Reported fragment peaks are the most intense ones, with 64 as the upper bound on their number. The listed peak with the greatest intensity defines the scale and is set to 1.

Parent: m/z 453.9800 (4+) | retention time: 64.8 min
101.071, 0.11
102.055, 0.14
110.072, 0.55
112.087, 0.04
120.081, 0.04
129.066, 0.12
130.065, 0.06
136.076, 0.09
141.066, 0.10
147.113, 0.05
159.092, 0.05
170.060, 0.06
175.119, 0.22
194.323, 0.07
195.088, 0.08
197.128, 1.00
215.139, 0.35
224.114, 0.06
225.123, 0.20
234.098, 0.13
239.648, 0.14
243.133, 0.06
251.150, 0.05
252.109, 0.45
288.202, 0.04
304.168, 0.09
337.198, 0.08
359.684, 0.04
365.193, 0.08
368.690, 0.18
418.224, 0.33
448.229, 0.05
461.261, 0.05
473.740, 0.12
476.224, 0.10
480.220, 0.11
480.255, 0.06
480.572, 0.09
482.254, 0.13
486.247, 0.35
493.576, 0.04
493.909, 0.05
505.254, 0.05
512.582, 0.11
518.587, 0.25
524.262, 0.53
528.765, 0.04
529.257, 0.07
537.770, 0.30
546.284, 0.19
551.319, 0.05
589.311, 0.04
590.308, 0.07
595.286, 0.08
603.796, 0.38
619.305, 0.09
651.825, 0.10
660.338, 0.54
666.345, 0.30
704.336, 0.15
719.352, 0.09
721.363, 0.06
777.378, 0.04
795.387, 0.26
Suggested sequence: ELGGHLDQQVEEFRR
Posterior probability: 0.99
Modifications: none
Formula: C77H121N25O26
Precursor mass error: -0.3 ppm
Explained intensity: 63%
Cleavages seen: 11 of 14
Fragment matches:
| m/z | ion |
|---|---|
| 175.119 | y1 |
| 239.648 | y3^2 |
| 368.690 | y5^2 |
| 418.224 | y6^2 |
| 482.254 | y7^2 |
| 546.284 | y8^2 |
| 660.338 | y10^2 |
| 486.247 | y11^3 |
| 505.254 | y12^3 |
| 524.262 | y13^3 |
| 243.133 | b2 |
| 603.796 | b11^2 |
| 461.261 | y3-NH3 |
| 590.308 | y4-NH3 |
| 719.352 | y5-NH3 |
| 359.684 | y5-H2O^2 |
| 473.740 | y7-NH3^2 |
| 537.770 | y8-NH3^2 |
| 651.825 | y10-NH3^2 |
| 777.378 | y13-NH3^2 |
| 225.123 | b2-H2O |
| 476.224 | b5-H2O |
| 589.311 | b6-H2O |
| 704.336 | b7-H2O |
| 102.055 | a1 |
| 215.139 | a2 |
| 195.088 | int GH |
| 251.150 | int HL |
| 252.109 | int GGH |
| 365.193 | int LGGH |
| 101.071 | immonium Q |
| 110.072 | immonium H |
| 112.087 | immonium R-NH3 |
| 120.081 | immonium F |

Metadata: Sample species: Homo sapiens. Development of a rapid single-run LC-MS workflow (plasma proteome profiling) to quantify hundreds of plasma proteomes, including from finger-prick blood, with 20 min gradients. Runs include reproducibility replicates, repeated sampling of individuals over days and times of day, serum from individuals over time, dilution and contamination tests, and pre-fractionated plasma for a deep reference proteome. Experimental condition: extract: depleted plasma, basic reversed-phase peptide fraction; fraction: 5. The data were collected using HCD fragmentation.